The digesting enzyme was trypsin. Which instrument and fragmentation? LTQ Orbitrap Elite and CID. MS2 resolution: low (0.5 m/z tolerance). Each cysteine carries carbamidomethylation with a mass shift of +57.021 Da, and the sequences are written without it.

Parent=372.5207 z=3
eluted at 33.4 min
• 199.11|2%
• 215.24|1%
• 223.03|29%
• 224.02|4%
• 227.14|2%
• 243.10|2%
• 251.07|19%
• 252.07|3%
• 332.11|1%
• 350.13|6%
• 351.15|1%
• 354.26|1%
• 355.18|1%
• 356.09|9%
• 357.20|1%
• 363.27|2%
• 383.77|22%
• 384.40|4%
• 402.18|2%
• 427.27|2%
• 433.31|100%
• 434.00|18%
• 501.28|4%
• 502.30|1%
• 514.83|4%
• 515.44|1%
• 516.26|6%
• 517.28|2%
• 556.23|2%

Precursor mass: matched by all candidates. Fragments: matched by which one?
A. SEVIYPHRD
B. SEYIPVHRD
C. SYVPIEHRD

Answer C: SYVPIEHRD. Compare the matched b and y ions: 2 for A, 2 for B and 7 for C.

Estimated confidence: 99%
Peak assignments: 223.03: a2, 251.07: b2, 350.13: b3, 351.15: b3 isotope, 383.77: y6 2+, 433.31: y7 2+, 514.83: y8 2+